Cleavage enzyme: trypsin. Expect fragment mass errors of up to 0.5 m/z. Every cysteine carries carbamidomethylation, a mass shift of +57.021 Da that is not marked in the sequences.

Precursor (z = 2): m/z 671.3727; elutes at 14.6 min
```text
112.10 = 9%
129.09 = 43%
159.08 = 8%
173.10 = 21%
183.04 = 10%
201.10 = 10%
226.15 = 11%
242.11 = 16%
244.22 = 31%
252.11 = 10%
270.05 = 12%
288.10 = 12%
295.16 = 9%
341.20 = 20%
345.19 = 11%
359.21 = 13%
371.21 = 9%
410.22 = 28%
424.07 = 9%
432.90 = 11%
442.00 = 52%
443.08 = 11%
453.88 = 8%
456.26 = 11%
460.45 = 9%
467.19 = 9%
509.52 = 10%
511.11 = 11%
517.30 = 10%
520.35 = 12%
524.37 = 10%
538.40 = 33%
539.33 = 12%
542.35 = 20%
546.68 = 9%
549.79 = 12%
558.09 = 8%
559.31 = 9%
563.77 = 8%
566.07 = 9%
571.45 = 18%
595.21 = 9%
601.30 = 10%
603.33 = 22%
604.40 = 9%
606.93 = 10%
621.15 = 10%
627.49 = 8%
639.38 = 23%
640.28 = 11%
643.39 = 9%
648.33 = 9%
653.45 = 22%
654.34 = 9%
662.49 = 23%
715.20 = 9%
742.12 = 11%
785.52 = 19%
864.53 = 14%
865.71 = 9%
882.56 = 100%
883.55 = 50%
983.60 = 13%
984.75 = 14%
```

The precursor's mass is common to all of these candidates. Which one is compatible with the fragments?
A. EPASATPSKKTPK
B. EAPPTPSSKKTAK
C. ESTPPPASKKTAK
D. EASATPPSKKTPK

Answer: D (EASATPPSKKTPK). Matching the b and y ions to the spectrum gives 9 for A, 5 for B, 3 for C and 15 for D.

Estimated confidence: almost certain
Ion assignments: 129.09 is y1-H2O+ | 173.10 is a2+ | 183.04 is b2-H2O+ | 201.10 is b2+ | 226.15 is y2-H2O+ | 244.22 is y2+ | 270.05 is b3-H2O+ | 288.10 is b3+ | 341.20 is b4-H2O+ | 345.19 is y3+ | 359.21 is b4+ | 442.00 is y8++ | 456.26 is y4-NH3+ | 571.45 is y11++ | 601.30 is y5+ | 606.93 is y12++ | 662.49 is precursor-H2O++ | 785.52 is y7+ | 864.53 is y8-H2O+ | 865.71 is y8-H2O+ M+1 | 882.56 is y8+ | 883.55 is y8+ M+1 | 983.60 is y9+